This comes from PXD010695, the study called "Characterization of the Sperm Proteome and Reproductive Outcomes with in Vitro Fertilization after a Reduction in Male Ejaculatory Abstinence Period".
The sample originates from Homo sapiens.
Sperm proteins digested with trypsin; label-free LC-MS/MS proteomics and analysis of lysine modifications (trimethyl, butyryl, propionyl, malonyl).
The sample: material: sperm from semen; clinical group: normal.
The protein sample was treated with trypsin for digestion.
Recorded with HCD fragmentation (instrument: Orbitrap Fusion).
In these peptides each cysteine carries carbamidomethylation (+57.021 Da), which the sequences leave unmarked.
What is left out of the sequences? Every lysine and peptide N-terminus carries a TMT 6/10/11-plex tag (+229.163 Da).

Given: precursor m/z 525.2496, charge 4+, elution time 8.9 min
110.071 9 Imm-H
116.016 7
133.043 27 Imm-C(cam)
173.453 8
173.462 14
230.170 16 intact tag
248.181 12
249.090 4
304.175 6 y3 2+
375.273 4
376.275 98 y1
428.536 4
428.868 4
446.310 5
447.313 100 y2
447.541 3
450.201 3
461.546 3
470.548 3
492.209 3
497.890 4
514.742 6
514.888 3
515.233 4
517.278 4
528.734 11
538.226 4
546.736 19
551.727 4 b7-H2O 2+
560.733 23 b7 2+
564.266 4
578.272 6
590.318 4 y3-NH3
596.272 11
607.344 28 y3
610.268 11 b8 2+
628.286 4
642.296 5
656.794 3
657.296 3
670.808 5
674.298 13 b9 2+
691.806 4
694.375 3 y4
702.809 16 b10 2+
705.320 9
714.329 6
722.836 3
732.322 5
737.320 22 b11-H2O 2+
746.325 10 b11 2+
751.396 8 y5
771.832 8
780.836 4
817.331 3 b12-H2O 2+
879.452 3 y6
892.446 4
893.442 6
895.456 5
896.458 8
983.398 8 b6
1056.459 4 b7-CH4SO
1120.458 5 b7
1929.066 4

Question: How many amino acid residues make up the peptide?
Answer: 14 residues in total.

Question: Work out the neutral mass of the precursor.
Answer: 2096.969 Da = 4 × (m/z − 1.00728).

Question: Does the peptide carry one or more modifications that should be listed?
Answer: Yes, list oxidation on M1.

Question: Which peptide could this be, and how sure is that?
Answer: M[Oxidation]ECSETHVQGSCAK (0.99)

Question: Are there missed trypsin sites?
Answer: Zero.

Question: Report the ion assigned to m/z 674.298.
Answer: At m/z 674.298 the ion is b9 2+, which denotes the first 9 residues (MECSETHVQ), charge 2+.

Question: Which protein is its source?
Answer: Leucine-rich repeat-containing protein 37B (LRRC37B, Q96QE4), residues 828 to 841.

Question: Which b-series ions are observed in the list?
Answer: b6, b7, b8, b9, b10 and b11.